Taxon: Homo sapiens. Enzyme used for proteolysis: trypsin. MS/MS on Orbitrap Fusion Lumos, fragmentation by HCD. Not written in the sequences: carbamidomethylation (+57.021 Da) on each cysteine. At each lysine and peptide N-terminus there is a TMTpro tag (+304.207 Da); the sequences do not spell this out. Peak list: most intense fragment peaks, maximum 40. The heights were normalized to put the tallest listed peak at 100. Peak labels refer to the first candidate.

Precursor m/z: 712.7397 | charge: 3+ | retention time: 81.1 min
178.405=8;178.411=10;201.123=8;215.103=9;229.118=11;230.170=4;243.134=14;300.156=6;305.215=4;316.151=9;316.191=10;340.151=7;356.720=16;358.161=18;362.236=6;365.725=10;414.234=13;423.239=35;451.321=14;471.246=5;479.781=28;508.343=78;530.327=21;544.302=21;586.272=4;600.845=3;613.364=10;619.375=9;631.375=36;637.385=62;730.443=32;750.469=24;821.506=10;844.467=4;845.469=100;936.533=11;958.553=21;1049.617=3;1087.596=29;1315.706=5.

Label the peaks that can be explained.
451.321 y1 +K
508.343 y2 +G
637.385 y3 +E
750.469 y4 +L
821.506 y5 +A
936.533 y6 +D
1049.617 y7 +L
362.236 b1 +G
530.327 b3 +PA
631.375 b4 +T
730.443 b5 +V
845.469 b6 +D
958.553 b7 +L
1087.596 b8 +E
1315.706 b10 +LD
619.375 y3-H2O
613.364 b4-H2O
201.123 int. TV
215.103 int. VD
229.118 int. DL
243.134 int. LE
300.156 int. LDA
316.151 int. TVD
340.151 int. DLE-H2O
358.161 int. DLE
471.246 int. DLEL
305.215 intact tag

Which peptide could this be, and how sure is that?
1. GPATVDLELDALEGK: 99%

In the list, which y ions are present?
y1, y2, y3, y4, y5, y6 and y7.

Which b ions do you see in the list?
b1, b3, b4, b5, b6, b7, b8 and b10.

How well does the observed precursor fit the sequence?
Theoretical m/z 712.7396; mass error +0.1 ppm.